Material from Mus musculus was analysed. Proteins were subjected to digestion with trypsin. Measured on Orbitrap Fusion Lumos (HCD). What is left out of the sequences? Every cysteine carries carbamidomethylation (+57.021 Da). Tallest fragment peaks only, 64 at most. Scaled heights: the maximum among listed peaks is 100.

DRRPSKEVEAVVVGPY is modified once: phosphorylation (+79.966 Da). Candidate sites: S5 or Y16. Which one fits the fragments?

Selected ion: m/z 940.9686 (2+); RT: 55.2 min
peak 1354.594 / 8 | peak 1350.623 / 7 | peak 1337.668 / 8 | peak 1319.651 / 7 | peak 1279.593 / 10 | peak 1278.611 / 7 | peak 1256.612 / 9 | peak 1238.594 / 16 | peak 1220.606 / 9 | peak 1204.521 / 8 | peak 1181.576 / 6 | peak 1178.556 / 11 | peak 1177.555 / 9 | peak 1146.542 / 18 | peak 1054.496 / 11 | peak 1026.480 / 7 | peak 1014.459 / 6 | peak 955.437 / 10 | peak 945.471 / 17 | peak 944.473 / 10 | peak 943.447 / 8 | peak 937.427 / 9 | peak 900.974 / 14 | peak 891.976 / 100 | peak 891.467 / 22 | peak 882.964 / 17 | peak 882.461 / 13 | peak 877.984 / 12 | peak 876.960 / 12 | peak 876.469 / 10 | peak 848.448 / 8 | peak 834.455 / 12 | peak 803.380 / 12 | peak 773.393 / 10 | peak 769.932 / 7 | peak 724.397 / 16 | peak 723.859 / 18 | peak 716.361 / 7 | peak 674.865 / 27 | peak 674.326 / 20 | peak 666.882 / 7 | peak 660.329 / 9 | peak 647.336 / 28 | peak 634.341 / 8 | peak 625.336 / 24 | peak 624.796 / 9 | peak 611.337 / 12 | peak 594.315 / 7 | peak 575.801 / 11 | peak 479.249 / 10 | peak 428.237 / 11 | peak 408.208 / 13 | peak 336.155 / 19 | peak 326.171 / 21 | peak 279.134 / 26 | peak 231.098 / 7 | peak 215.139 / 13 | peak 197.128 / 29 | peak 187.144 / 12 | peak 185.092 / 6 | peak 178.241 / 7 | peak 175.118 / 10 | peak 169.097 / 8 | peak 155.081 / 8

What is seen for y2+ at 279.134, y3+ at 336.155 and b11++ at 674.326 fits S5 and does not fit Y16. The modification sits at S5, so the peptide is DRRPS[Phospho]KEVEAVVVGPY.

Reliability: 99%
Peak labels: 279.134 y2+, 336.155 y3+, 428.237 b3+, 575.801 b10-H3PO4++, 594.315 b5-H3PO4+, 624.796 b10++, 625.336 b11-H3PO4++, 674.326 b11++, 674.865 b12-H3PO4++, 723.859 b12++, 773.393 b13++, 891.976 parent-H3PO4++